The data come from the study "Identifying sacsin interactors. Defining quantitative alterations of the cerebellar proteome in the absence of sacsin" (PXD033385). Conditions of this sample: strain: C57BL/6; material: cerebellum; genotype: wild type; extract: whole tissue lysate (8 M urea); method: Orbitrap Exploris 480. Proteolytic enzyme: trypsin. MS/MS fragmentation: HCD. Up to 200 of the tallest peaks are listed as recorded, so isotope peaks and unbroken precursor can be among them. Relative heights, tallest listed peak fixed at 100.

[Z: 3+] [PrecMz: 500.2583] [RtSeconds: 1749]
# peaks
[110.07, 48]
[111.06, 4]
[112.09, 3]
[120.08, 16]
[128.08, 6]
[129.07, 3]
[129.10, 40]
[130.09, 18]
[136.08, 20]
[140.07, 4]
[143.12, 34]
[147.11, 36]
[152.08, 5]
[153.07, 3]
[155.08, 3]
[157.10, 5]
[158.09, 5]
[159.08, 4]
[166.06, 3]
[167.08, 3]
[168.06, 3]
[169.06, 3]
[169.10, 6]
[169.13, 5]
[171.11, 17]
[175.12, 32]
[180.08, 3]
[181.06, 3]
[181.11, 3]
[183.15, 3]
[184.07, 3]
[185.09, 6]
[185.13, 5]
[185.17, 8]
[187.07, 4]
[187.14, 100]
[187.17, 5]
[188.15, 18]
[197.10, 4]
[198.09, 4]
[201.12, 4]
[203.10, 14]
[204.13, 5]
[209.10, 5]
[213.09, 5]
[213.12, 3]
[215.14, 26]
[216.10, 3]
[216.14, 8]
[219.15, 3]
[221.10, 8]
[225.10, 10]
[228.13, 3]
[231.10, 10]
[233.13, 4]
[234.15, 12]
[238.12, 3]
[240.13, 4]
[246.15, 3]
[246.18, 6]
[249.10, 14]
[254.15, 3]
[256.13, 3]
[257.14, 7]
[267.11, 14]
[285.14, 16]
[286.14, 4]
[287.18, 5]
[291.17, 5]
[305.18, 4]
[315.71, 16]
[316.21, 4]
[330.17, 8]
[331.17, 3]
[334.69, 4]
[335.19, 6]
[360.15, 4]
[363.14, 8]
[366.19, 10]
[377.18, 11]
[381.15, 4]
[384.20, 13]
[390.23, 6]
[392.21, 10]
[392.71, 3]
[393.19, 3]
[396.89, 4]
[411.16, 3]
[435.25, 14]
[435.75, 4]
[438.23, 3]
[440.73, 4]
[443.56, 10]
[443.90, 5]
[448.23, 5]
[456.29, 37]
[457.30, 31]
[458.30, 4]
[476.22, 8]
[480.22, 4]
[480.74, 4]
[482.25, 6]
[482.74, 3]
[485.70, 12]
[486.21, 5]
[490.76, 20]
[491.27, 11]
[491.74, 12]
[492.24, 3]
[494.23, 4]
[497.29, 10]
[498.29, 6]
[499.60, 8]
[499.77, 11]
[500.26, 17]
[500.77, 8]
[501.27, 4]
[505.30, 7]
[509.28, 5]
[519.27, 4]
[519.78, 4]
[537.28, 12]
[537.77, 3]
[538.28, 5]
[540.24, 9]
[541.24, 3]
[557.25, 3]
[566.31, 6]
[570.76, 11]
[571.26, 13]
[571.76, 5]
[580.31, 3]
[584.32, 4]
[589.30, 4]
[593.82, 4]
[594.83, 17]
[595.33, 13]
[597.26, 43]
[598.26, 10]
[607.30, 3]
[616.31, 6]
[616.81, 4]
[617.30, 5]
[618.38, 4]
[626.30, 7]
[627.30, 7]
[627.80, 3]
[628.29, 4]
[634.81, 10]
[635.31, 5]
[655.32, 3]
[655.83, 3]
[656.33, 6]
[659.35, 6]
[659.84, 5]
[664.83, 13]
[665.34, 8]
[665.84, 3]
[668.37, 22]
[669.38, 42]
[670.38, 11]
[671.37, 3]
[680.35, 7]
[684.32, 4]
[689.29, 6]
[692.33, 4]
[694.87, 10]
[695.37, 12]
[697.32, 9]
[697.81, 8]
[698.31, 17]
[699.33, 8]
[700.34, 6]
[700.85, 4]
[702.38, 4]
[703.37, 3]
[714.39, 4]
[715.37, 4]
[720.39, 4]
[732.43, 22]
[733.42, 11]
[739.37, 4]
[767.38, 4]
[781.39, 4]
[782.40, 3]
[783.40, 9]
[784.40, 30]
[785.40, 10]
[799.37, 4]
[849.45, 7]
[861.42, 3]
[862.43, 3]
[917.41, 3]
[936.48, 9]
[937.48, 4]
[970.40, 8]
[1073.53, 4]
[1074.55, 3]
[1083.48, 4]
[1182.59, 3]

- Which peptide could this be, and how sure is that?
  VAPSAHSFNNDLVK (confidence 99%)

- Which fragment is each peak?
  110.07 H immonium; 129.10 y1-H2O; 147.11 y1; 143.12 a2; 130.09 y1-NH3; 500.26 precursor+++; 171.11 b2; 120.08 F immonium; 664.83 y12++; 537.28 y9++; 570.76 b11++; 443.56 y12+++; 936.48 y8; 665.34 y12++ iso1; 849.45 y7; 616.31 y11++; 246.18 y2; 700.34 y13++; 443.90 y12+++ iso1; 1073.53 y9; 937.48 y8 iso1; 616.81 y11++ iso1; 702.38 y6; 665.84 y12++ iso2; 607.30 y11-H2O++
Apparently also in the isolation window: TLDPDPAIR, charge 2, m/z 499.27; its peaks: 175.12 y1; 215.14 b2; 330.17 b3; 456.29 y4; 668.37 y6; 783.40 y7